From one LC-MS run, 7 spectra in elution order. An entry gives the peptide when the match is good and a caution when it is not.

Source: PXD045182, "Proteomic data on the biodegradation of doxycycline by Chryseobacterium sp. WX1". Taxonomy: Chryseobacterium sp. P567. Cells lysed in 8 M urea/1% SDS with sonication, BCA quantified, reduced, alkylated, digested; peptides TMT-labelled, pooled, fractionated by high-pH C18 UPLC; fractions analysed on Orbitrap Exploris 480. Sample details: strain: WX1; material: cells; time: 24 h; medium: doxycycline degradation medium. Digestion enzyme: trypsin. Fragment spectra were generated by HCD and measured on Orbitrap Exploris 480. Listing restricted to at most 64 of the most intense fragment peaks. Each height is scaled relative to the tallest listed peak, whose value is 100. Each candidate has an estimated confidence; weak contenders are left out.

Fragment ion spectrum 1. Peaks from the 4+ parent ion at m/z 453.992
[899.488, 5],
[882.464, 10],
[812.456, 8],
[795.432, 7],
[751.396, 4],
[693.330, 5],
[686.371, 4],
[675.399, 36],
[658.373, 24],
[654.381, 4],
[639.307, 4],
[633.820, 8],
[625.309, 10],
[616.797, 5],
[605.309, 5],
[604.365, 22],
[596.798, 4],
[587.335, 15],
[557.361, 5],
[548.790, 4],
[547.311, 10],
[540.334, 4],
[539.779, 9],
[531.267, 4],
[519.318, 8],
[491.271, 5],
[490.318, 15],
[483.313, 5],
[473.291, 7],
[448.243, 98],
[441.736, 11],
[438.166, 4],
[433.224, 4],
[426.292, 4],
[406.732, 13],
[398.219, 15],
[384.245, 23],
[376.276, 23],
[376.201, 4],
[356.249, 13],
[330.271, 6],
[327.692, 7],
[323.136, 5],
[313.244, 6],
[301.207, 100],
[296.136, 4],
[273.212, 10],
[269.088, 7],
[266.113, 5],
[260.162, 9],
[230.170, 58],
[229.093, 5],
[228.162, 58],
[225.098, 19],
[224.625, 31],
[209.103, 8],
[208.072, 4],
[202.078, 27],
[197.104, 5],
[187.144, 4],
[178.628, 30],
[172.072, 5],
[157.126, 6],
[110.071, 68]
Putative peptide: [+229.1629]-AM[+15.9949]VGNNVSHAN[-17.0265]NK[+229.1629] (15%); [+229.1629]-AM[+15.9949]VGNN[-17.0265]VSHANNK[+229.1629] (15%); [+229.1629]-AM[+15.9949]VGN[-17.0265]NVSHANNK[+229.1629] (15%); something unlisted (55%)
Observed mass: 1811.939 Da
Ion assignments under the best match: b1 = 301.207; b2 = 448.243; imm(H) = 110.071; whole tag = 230.170; y4 = 658.373; b2-CH4SO = 384.245; y1 = 376.276; int. SH = 225.098; y5++ = 398.219; y3 = 587.335; y2 = 490.318; y6++ = 441.736; a1 = 273.212; y10-NH3++ = 625.309; b3 = 547.311; y6 = 882.464; y8-NH3++ = 539.779; int. HA = 209.103; a3 = 519.318; y10++ = 633.820; y5 = 795.432; y2-NH3 = 473.291; y7++ = 491.271; y9++ = 605.309; int. SH-CO = 197.104; b3-CH4SO = 483.313; int. NN = 229.093; int. GN = 172.072; b5-CH4SO = 654.381; y9-NH3++ = 596.798; y6-NH3++ = 433.224; int. SHA = 296.136; b4-CH4SO = 540.334

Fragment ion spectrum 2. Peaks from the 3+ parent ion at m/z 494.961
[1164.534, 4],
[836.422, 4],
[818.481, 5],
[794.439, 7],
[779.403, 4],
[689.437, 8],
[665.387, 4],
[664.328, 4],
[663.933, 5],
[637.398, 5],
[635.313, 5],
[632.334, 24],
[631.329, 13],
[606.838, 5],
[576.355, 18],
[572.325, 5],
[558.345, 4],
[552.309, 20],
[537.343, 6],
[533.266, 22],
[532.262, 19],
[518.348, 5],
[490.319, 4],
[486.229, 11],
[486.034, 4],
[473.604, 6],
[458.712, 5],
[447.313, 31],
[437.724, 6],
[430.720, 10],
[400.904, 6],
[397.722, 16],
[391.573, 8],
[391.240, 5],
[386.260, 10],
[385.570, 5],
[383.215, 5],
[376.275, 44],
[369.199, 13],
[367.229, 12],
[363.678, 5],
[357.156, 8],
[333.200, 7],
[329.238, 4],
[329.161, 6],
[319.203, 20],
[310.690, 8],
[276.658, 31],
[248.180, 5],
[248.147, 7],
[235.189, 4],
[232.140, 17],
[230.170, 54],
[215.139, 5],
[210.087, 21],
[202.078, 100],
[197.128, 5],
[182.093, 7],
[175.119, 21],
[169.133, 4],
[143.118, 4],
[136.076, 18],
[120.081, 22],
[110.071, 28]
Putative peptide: [+229.1629]-HQGIELEAK[+229.1629] (99%)
Calculated mass: 1481.8608 Da
Observed mass: 1481.861 Da
Order not shown by the fragments: none
Ion assignments: whole tag = 230.170; y1 = 376.275; y2 = 447.313; b3++ = 276.658; imm(H) = 110.071; b3 = 552.309; y3 = 576.355; b5++ = 397.722; b1 = 367.229; y4 = 689.437; b5 = 794.439; b2++ = 248.147; b4++ = 333.200; a4 = 637.398; y5 = 818.481; b4 = 665.387; y3-H2O = 558.345

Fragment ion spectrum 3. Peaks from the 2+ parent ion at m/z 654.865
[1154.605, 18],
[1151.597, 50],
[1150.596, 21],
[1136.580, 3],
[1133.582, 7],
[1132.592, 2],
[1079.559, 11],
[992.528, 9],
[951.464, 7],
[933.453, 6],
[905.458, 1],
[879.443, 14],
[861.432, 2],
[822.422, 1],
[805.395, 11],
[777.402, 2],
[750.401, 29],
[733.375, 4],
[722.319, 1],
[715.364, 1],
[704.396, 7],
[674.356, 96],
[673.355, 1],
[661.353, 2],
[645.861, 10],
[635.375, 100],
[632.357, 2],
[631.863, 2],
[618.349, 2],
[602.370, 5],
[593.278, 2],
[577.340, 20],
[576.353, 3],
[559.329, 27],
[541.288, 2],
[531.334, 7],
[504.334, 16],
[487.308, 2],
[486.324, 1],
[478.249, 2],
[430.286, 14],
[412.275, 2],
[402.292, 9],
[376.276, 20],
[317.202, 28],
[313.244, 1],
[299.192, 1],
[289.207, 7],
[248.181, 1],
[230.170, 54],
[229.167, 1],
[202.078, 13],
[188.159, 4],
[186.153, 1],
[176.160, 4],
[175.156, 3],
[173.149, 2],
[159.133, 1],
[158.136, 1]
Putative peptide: [+229.1629]-SIEN[+0.9840]MQK[+229.1629] (99%)
Calculated mass: 1307.7161 Da
Observed mass: 1307.715 Da
Order not shown by the fragments: none
Ion assignments: y3 = 635.375; b4 = 674.356; whole tag = 230.170; y4 = 750.401; b1 = 317.202; b3 = 559.329; y1 = 376.276; y2 = 504.334; b2 = 430.286; y5 = 879.443; b5 = 805.395; precursor-H2O++ = 645.861; a2 = 402.292; y6 = 992.528; a3 = 531.334; a1 = 289.207; b6 = 933.453; y4-NH3 = 733.375; y5-H2O = 861.432; b2-H2O = 412.275; y2-NH3 = 487.308; a5 = 777.402; y3-NH3 = 618.349; a6 = 905.458; y2-H2O = 486.324

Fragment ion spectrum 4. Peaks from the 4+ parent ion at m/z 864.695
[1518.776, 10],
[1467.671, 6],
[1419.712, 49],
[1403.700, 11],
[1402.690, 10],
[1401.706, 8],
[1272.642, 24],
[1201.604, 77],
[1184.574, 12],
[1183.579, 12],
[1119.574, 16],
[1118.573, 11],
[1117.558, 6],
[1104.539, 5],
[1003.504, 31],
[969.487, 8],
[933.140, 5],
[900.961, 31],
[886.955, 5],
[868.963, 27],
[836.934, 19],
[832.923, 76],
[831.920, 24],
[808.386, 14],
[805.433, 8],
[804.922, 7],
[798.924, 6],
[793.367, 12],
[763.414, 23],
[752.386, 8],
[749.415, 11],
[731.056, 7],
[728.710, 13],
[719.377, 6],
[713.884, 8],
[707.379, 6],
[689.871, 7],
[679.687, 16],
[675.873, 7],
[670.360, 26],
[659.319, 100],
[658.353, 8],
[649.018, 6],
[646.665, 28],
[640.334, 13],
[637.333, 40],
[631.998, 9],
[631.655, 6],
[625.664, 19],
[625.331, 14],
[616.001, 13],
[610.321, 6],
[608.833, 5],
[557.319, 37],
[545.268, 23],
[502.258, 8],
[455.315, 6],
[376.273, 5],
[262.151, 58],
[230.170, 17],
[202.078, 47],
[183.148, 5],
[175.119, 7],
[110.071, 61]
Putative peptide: [+229.1629]-NAEDPK[+229.1629]PETVMQ[+0.9840]HVFAPTPITEETGTR selected as M+1 (80%); [+229.1629]-NAEDPK[+229.1629]PETVMQHVFAPTPITEETGTR selected as M+2 (10%)
Observed mass: 3454.751 Da (M+1 peak)
Ion assignments under the best match: b4 = 659.319; y11 = 1201.604; imm(H) = 110.071; y13 = 1419.712; b6++ = 557.319; y9 = 1003.504; b8++ = 670.360; y12 = 1272.642; y5-H2O = 545.268; whole tag = 230.170; y11-NH3 = 1184.574; y7 = 793.367; b16-H2O++ = 1118.573; y13-NH3 iso1 = 1403.700; y14 = 1518.776; y13-NH3 = 1402.690; y9++ = 502.258; y13-H2O = 1401.706; y1 = 175.119; int. PK[+229.1629] = 455.315

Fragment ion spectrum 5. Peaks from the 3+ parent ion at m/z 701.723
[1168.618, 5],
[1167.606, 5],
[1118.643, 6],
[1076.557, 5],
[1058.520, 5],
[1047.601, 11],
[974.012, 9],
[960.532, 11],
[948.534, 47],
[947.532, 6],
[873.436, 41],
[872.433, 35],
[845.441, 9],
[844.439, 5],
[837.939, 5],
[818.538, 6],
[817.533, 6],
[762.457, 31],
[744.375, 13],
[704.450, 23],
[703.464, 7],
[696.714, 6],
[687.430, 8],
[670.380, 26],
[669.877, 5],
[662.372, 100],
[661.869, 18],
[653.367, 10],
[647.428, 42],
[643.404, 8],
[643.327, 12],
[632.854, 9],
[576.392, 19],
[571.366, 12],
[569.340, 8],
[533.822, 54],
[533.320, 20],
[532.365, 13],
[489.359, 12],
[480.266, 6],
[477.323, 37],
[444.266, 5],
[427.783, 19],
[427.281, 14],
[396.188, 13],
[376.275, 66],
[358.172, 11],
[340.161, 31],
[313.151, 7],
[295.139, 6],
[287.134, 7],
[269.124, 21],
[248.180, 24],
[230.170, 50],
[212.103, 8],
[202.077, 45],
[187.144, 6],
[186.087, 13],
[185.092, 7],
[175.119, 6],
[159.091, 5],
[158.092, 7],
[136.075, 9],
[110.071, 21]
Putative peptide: [+229.1629]-YSYTQPSQTIQVTK[+229.1629] selected as M+1 (99%)
Calculated mass: 2101.1461 Da
Observed mass: 2102.147 Da (M+1 peak)
Order not shown by the fragments: Y1-S2, P6-T9
Ion assignments: y1 = 376.275; whole tag = 230.170; b5 iso1 = 873.436; y2 = 477.323; b5 = 872.433; y4 = 704.450; y3 = 576.392; b4 = 744.375; b3 = 643.327; a5 iso1 = 845.441; imm(Y) = 136.075; int. QPS = 313.151; y5 iso1 = 818.538; int. QPS-H2O = 295.139; b2 = 480.266; y5 = 817.533; a5 = 844.439

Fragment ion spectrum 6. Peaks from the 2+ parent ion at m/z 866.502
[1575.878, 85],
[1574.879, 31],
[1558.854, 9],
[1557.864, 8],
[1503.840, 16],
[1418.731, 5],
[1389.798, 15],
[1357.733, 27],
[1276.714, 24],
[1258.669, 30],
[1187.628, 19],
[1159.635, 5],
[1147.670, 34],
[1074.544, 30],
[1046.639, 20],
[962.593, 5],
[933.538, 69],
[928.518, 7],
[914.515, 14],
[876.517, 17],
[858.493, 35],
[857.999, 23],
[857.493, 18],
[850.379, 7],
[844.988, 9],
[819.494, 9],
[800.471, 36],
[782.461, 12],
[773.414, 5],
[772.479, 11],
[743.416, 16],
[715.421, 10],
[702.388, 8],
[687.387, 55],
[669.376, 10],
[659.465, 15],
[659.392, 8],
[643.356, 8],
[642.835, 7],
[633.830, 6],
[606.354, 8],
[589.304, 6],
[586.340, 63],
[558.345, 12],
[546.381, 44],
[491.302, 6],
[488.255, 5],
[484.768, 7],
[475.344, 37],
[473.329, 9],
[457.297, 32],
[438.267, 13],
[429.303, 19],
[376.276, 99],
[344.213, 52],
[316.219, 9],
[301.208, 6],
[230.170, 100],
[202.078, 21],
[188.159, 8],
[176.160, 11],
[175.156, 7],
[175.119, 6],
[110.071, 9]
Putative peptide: [+229.1629]-EETLAQNLIDK[+229.1629] (60%); something unlisted (40%)
Observed mass: 1730.989 Da
Ion assignments: whole tag = 230.170; y1 = 376.276; precursor-H2O++ iso2 = 858.493; precursor-H2O++ iso1 = 857.999; precursor-H2O++ = 857.493; b4 = 702.388; b3 = 589.304; y2 = 491.302; b2 = 488.255

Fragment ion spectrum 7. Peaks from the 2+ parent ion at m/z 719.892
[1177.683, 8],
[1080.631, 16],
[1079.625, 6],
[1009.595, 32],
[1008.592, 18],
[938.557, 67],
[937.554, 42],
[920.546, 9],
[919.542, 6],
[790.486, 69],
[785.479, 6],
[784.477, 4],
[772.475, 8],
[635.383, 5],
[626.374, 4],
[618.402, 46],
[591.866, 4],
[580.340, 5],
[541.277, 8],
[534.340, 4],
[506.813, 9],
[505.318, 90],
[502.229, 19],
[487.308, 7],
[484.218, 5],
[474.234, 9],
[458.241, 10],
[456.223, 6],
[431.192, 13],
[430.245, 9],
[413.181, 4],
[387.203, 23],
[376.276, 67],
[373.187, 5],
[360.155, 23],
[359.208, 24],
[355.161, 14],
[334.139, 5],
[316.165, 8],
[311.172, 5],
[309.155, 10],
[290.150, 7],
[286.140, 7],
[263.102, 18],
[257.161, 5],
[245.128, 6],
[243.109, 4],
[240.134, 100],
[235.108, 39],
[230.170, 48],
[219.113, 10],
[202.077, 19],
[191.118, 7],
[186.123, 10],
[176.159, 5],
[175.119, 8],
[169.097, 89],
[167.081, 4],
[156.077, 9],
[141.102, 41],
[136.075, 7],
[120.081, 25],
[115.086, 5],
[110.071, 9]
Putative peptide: DFPAAFATIEK[+229.1629] (99%)
Calculated mass: 1437.7707 Da
Observed mass: 1437.769 Da
Order not shown by the fragments: D1-F2, A7-T8
Ion assignments: int. PAA = 240.134; y2 = 505.318; int. PA = 169.097; y5 = 790.486; y1 = 376.276; whole tag = 230.170; y3 = 618.402; y6 = 937.554; int. PA-CO = 141.102; a2 = 235.108; imm(F) = 120.081; int. FPAA = 387.203; b3 = 360.155; b5 = 502.229; b2 = 263.102; y7 = 1008.592; b4 = 431.192; int. PAAFA = 458.241; int. AF = 219.113; a5 = 474.234; y5-H2O = 772.475; int. FPA = 316.165; int. AAF = 290.150; int. AF-CO = 191.118; y2-H2O = 487.308; y8 = 1079.625; int. FP = 245.128; y6-H2O = 919.542; b5-H2O = 484.218; b4-H2O = 413.181